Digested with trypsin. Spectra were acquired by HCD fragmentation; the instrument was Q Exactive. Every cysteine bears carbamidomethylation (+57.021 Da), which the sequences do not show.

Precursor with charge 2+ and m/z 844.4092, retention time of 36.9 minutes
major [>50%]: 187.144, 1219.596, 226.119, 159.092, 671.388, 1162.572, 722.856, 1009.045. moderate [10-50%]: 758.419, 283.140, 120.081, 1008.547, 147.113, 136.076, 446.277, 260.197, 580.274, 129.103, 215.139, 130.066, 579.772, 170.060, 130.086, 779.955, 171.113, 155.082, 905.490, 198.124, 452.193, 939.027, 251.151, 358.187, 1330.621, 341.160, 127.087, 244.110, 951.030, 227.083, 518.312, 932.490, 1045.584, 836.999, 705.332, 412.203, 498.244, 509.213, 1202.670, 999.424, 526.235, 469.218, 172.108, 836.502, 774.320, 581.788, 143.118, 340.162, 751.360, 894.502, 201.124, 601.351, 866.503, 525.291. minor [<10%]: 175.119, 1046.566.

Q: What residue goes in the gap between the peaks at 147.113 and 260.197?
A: Observed difference: 113.084. Matching residue: leucine or isoleucine (L/I). Residue mass: 113.084.

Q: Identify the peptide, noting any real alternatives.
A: WGPQGPCFSPQWLK
Confidence in the match: 99%
Alternative assignments: none close

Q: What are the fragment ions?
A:
1219.596 y10
226.119 internal PQ
159.092 immonium W
671.388 y5
1162.572 y9
722.856 y12^2
758.419 y6
283.140 internal GPQ
120.081 immonium F
147.113 y1
446.277 y3
260.197 y2
129.103 y1-18
130.086 y1-17
155.082 internal GP
905.490 y7
198.124 internal PQ-28
452.193 b4-17
1330.621 y11-17
341.160 b3
127.087 internal GP-28
244.110 b2
509.213 b5-17
999.424 b9-18
469.218 b4
581.788 y9^2
340.162 internal GPQG
751.360 y13^2

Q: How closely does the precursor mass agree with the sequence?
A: The error is +3.7 ppm relative to the theoretical m/z of 844.4061.

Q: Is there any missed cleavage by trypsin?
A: None present.

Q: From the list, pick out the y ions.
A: y1, y2, y3, y5, y6, y7, y9, y10, y12 and y13.

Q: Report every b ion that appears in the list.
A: b2, b3 and b4.